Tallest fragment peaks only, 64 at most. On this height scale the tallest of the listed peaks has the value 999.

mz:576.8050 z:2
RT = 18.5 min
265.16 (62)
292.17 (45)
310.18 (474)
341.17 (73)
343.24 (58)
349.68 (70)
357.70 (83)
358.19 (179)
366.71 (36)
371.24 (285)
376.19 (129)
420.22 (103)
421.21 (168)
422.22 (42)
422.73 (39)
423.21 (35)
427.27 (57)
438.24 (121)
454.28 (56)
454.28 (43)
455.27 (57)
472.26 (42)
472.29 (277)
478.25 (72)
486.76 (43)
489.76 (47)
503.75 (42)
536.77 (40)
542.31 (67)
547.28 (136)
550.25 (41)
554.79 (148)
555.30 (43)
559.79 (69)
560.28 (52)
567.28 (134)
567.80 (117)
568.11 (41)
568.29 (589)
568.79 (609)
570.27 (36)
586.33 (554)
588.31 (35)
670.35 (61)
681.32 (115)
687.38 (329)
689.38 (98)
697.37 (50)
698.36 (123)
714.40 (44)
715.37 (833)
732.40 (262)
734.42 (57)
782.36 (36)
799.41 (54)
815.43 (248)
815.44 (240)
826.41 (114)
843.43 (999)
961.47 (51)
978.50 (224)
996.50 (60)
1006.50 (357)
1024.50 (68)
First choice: RTLTNEQYK [0.99]
Modified residues: none
Monoisotopic mass: 1151.5935 Da
Error: +1.7 ppm
Cleavages seen: 7 of 8
Precursor neutral mass: 1151.595 Da
Interpreted peaks:
292.17 y2-H2O
310.18 y2
343.24 a3
358.19 b6(2+)
371.24 b3
420.22 y3-H2O
421.21 y3-NH3
422.22 b7(2+)
438.24 y3
454.28 b4-H2O
472.29 b4
503.75 b8(2+)
550.25 y4-NH3
567.28 y4
567.80 prec-H2O(2+)
568.29 prec-NH3(2+)
568.79 prec-NH3(2+) M+1
586.33 b5
681.32 y5
687.38 a6
697.37 b6-H2O
698.36 b6-NH3
715.37 b6
782.36 y6
815.44 a7
826.41 b7-NH3
843.43 b7
978.50 a8
996.50 y8
1006.50 b8

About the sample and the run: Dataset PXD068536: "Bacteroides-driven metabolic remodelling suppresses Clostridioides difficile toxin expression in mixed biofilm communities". Source species: Phocaeicola dorei CL02T00C15. Experimental condition: strain: CL02T00C15; medium: SAB+ broth. Cleavage enzyme: trypsin. Instrument: timsTOF Pro.